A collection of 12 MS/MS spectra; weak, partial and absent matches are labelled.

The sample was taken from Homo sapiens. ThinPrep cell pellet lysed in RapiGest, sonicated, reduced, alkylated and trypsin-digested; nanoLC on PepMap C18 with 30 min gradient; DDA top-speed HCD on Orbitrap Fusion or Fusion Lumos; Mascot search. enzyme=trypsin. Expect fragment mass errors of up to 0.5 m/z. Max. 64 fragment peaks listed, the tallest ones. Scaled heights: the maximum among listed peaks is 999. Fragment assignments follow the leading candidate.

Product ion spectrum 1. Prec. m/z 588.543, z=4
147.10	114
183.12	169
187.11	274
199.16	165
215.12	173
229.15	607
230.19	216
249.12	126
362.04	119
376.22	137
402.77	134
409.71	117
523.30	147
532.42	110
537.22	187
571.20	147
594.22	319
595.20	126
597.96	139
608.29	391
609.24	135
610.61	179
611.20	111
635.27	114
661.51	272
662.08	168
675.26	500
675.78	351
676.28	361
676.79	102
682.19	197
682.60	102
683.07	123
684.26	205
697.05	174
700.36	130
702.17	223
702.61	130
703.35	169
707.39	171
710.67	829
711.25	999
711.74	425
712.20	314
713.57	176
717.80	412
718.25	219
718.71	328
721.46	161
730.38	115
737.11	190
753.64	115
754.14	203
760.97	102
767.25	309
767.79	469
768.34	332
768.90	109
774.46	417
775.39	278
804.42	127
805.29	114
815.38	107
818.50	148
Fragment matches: 147.10: y1+, 376.22: y3+, 523.30: y4+, 594.22: y5+, 707.39: y6+, 804.42: y7+, 682.60: b12++, 717.80: b13++, 774.46: b14++, 595.20: y5+ iso1
Peptide: KGETFSC[Carbamidomethyl]MVGHEALPLAFTQK (leaning) / KGDTFSC[Carbamidomethyl]MVGHE[Methyl]ALPLAFTQK (doubtful)
Another sequence also explains some of the peaks.

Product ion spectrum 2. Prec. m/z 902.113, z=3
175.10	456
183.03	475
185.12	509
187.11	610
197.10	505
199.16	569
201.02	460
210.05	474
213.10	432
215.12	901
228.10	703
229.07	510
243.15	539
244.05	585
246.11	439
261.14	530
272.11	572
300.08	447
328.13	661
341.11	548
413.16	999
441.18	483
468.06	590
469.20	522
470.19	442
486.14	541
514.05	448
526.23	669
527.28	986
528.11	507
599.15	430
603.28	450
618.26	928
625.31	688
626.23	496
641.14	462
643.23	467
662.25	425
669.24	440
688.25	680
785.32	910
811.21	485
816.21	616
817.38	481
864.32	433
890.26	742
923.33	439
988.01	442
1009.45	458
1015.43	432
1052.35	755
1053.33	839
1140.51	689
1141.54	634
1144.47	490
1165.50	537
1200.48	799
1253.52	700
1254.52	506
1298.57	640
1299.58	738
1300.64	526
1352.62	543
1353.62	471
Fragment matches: -
Peptide: no peptide assigned

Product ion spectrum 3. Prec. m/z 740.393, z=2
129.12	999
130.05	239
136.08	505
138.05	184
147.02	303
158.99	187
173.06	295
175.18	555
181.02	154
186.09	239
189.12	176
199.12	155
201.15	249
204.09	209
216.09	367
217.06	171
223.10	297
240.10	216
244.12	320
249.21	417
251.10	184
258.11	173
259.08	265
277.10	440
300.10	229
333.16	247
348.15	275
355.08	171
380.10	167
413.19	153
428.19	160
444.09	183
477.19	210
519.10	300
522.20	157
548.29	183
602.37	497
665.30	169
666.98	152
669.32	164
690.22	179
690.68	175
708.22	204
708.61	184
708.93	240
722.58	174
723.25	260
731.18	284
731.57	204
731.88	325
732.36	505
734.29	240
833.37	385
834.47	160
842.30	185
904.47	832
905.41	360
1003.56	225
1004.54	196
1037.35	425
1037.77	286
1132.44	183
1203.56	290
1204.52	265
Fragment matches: 175.18: y1+, 732.36: y6+, 833.37: y7+, 904.47: y8+, 1003.56: y9+, 1132.44: y10+, 1203.56: y11+, 602.37: y11++, 277.10: b2+, 348.15: b3+, 477.19: b4+, 413.19: y3-H2O+, 259.08: b2-H2O+, 249.21: a2+, 548.29: a5+, 731.57: precursor-H2O++, 834.47: y7+ iso1, 905.41: y8+ iso1, 1204.52: y11+ iso1
Peptide: YLAEVATGD[Methyl]DKKR (doubtful) / YLAEVATGDD[Methyl]KKR (doubtful) / YLAEVATGDDKK[Methyl]R (doubtful) / YLAEVATGDDK[Methyl]KR (doubtful)
The fragments leave the site open.
Protein's organism: Homo sapiens

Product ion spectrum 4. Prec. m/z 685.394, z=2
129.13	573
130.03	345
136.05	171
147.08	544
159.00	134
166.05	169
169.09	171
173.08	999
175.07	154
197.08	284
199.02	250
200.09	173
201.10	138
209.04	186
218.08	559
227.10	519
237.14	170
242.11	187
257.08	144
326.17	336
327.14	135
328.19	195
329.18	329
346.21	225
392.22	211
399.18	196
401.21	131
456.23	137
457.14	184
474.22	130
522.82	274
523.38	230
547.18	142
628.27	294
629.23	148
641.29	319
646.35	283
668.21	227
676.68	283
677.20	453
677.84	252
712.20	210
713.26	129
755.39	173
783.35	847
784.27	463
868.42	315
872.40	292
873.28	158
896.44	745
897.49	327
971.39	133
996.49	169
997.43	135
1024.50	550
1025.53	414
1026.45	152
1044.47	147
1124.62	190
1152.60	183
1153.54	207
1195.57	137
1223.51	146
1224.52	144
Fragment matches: 147.08: y1+, 218.08: y2+, 346.21: y3+, 474.22: y4+, 971.39: y9+, 399.18: b3+, 641.29: b5+, 783.35: b7+, 392.22: b7++, 896.44: b8+, 1024.50: b9+, 1152.60: b10+, 1223.51: b11+, 328.19: y3-H2O+, 456.23: y4-H2O+, 457.14: y4-NH3+, 755.39: a7+, 996.49: a9+, 1124.62: a10+, 129.13: a1+ or y1-H2O+, 1195.57: y11-H2O+ or a11+, 784.27: b7+ iso1, 897.49: b8+ iso1, 1025.53: b9+ iso1
Peptide: RVE[Methyl]LEAALQQAK (tentative) / R[Methyl]VELEAALQQAK (doubtful)
The fragments leave the site open.
Protein's organism: Homo sapiens

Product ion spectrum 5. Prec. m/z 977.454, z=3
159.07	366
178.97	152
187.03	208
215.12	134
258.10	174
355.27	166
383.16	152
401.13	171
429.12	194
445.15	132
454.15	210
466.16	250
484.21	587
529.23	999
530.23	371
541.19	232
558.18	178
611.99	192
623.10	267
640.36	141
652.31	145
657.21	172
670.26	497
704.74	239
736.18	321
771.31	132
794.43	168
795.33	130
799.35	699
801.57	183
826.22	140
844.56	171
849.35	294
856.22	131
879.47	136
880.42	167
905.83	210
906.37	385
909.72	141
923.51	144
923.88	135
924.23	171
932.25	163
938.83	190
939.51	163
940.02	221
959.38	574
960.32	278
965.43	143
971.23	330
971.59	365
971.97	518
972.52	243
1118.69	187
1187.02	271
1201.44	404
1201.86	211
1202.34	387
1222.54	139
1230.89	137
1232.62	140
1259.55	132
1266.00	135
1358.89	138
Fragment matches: 529.23: y6+, 657.21: y7+, 794.43: y8+, 1222.54: y12+, 924.23: y18++, 1187.02: y22++, 1266.00: y24++, 1358.89: y25++, 906.37: y25+++, 940.02: y26+++, 215.12: b2+, 401.13: b3+, 826.22: b14++, 932.25: b17++, 1201.44: b21++, 801.57: b21+++, 909.72: b25+++, 383.16: b3-H2O+, 454.15: b4-H2O+, 541.19: b5-H2O+, 187.03: y2-H2O+ or a2+, 640.36: y13++ or y7-NH3+, 704.74: y14++ or b12++, 971.59: precursor-H2O+++, 159.07: immonium W, 530.23: y6+ iso1
Peptide: LTWASHEKMHEGDEGPGHHHKPGLGEG (fairly confident)
Monoisotopic mass: 2929.3314 Da; Intensity explained: 41%; Protein's organism: Homo sapiens

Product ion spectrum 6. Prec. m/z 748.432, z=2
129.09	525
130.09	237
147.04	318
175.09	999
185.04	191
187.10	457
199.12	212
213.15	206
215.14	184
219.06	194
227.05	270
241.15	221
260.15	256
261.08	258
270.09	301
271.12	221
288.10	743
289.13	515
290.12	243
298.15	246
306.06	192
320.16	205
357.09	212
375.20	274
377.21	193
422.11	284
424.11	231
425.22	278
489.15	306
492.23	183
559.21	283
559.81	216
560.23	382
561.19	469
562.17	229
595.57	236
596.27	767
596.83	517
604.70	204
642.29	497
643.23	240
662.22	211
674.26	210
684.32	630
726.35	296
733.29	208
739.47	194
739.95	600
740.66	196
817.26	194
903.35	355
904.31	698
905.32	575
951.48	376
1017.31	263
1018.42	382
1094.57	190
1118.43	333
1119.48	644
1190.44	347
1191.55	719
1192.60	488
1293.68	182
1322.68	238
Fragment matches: 175.09: y1+, 642.29: y6+, 492.23: y9++, 684.32: b7+, 951.48: b9+, 1094.57: y10-NH3+, 147.04: a2+, 260.15: a3+, 357.09: a4+, 1293.68: a13+, 270.09: b3-H2O+ or y2-H2O+, 288.10: b3+ or y2+, 604.70: y11++ or b12++, 739.47: precursor-H2O++, 643.23: y6+ iso1
Peptide: SSLPEGIR[Methyl]PGTVLR (tentative) / SSLPE[Methyl]GIRPGTVLR (doubtful)
The fragments leave the site open.
Protein's organism: Homo sapiens

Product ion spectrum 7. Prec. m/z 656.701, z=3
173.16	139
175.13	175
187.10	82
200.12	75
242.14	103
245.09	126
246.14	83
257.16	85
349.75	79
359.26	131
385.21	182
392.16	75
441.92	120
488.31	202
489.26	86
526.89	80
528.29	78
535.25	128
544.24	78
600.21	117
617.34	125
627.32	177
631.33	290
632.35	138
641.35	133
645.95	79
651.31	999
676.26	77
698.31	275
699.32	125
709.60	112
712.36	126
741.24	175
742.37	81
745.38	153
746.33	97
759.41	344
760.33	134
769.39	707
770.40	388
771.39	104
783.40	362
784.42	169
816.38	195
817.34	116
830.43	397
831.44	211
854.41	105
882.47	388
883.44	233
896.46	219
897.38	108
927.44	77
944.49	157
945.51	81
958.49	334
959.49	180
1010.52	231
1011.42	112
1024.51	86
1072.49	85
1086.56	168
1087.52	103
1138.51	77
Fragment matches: 175.13: y1+, 246.14: y2+, 359.26: y3+, 488.31: y4+, 631.33: y5+, 759.41: y6+, 830.43: y7+, 958.49: y8+, 1086.56: y9+, 544.24: y9++, 600.21: y10++, 385.21: b3+, 627.32: b5+, 698.31: b6+, 349.75: b6++, 769.39: b7+, 882.47: b8+, 441.92: b8++, 1010.52: b9+, 1138.51: b10+, 783.40: y14-H2O++, 489.26: y4+ iso1, 632.35: y5+ iso1, 699.32: b6+ iso1, 760.33: y6+ iso1, 770.40: b7+ iso1, 831.44: y7+ iso1, 883.44: b8+ iso1, 959.49: y8+ iso1, 1011.42: b9+ iso1, 1087.52: y9+ iso1
Peptide: RVELEAALQQAKE[Methyl]ELAR (tentative) / RVELEAALQQAK[Methyl]EELAR (doubtful)
The fragments leave the site open.

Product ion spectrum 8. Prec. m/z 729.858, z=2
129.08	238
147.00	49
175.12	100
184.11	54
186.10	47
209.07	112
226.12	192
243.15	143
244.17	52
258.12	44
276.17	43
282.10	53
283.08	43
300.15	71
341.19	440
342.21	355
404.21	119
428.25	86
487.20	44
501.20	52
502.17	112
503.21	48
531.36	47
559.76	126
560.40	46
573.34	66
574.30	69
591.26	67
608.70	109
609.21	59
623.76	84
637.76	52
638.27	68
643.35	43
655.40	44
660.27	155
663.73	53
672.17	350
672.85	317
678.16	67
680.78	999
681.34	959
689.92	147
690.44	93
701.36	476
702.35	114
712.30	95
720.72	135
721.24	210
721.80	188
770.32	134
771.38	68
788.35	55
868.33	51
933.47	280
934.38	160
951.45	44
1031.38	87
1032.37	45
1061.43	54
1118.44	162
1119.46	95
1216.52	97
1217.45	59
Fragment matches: 175.12: y1+, 276.17: y2+, 404.21: y3+, 701.36: y6+, 868.33: y7+, 1031.38: y8+, 1216.52: y10+, 608.70: y10++, 672.85: y11++, 243.15: b2+, 300.15: b3+, 428.25: b4+, 591.26: b5+, 258.12: y2-H2O+, 770.32: y7-H3PO4+, 933.47: y8-H3PO4+, 1061.43: y9-H3PO4+, 531.36: y9-H3PO4++, 1118.44: y10-H3PO4+, 559.76: y10-H3PO4++, 623.76: y11-H3PO4++, 226.12: b2-NH3+, 282.10: b3-H2O+, 573.34: b5-H2O+, 574.30: b5-NH3+, 660.27: b6-H3PO4+, 680.78: precursor-H3PO4++, 720.72: precursor-H2O++, 721.80: precursor-NH3++, 702.35: y6+ iso1, 771.38: y7-H3PO4+ iso1, 934.38: y8-H3PO4+ iso1, 1032.37: y8+ iso1, 1119.46: y10-H3PO4+ iso1, 1217.45: y10+ iso1
Peptide: NKGKYS[Phospho]PTVQTR (fairly confident)
Monoisotopic mass: 1457.7028 Da; Intensity explained: 56%; Protein's organism: Homo sapiens

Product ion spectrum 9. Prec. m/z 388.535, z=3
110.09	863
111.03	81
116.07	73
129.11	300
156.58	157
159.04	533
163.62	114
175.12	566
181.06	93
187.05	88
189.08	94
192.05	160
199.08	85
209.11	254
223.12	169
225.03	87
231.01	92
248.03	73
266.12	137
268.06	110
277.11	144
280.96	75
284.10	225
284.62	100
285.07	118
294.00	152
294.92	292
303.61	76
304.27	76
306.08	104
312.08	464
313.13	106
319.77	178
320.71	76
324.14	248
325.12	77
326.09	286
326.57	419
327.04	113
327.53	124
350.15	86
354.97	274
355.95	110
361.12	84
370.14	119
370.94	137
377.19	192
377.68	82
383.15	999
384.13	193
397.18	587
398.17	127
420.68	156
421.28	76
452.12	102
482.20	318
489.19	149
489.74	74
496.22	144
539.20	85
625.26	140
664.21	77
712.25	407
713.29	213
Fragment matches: -
Peptide: no confident match

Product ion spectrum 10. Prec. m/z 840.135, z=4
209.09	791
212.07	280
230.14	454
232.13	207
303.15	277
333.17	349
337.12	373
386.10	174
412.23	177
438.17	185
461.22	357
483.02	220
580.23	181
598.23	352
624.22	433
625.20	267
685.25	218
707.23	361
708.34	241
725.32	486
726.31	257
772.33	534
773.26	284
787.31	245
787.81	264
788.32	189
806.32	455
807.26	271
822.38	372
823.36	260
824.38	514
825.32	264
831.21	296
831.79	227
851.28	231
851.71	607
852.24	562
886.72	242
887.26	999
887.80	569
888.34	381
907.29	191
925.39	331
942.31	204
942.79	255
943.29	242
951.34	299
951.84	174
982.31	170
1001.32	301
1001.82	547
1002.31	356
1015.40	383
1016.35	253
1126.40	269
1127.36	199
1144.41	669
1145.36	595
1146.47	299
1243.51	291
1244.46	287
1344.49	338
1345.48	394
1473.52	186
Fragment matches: 232.13: y2+, 333.17: y3+, 461.22: y4+, 598.23: y5+, 685.25: y6+, 772.33: y7+, 1015.40: y9+, 1144.41: y10+, 1243.51: y11+, 1344.49: y12+, 1473.52: y13+, 787.81: y14++, 851.71: y16++, 887.80: y17++, 951.34: y18++, 1001.82: y19++, 209.09: b2+, 337.12: b3+, 438.17: b4+, 624.22: b6+, 725.32: b7+, 824.38: b8+, 925.39: b9+, 982.31: b10+, 580.23: y5-H2O+, 707.23: b7-H2O+, 806.32: b8-H2O+, 1126.40: b12+ or y10-H2O+, 726.31: b7+ iso1, 773.26: y7+ iso1, 807.26: b8-H2O+ iso1, 825.32: b8+ iso1, 1016.35: y9+ iso1, 1145.36: y10+ iso1, 1244.46: y11+ iso1
Peptide: AHQTGETVTGSGTQTQAGATQ[Deamidated]TVEQDSSHQTGR (doubtful) / AHQTGETVTGSGTQTQ[Deamidated]AGATQTVEQDSSHQTGR (doubtful) / AHQTGETVTGSGTQTQAGATQTVEQ[Deamidated]DSSHQTGR (doubtful)
The fragments leave the site open.

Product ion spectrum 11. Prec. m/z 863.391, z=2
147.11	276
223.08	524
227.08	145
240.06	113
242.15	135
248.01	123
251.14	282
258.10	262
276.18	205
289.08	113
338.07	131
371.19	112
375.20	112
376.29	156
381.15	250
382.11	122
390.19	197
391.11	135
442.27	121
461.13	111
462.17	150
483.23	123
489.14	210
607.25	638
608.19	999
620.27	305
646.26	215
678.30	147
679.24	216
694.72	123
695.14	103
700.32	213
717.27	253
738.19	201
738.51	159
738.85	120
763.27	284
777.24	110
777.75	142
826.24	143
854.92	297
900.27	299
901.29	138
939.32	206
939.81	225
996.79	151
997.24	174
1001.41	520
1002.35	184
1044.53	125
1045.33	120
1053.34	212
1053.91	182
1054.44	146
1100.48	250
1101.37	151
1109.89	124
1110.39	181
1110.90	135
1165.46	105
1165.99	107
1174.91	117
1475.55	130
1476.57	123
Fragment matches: 147.11: y1+, 276.18: y2+, 375.20: y3+, 620.27: y6+, 763.27: y7+, 900.27: y8+, 1001.41: y9+, 1100.48: y10+, 694.72: y12++, 1475.55: y13+, 738.19: y13++, 251.14: b2+, 338.07: b3+, 826.24: b7+, 258.10: y2-H2O+, 608.19: b5-H2O+, 223.08: a2+, 901.29: y8+ iso1, 1002.35: y9+ iso1, 1101.37: y10+ iso1, 1476.57: y13+ iso1
Peptide: SYSC[Carbamidomethyl]QVTHE[Methyl]GSTVEK (fairly confident)
Monoisotopic mass: 1724.7676 Da; Intensity explained: 44%

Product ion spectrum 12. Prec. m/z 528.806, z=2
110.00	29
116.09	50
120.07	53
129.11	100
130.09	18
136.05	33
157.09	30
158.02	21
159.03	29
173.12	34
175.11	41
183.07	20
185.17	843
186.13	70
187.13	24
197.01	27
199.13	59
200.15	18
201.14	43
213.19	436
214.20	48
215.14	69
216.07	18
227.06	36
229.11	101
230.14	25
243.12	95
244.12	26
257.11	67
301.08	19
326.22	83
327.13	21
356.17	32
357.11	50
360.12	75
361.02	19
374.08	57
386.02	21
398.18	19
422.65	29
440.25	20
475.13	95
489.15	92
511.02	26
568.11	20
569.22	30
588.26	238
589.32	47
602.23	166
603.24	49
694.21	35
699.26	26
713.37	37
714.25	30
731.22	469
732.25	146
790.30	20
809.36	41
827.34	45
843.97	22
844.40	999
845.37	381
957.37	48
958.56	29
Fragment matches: -
Peptide: not identified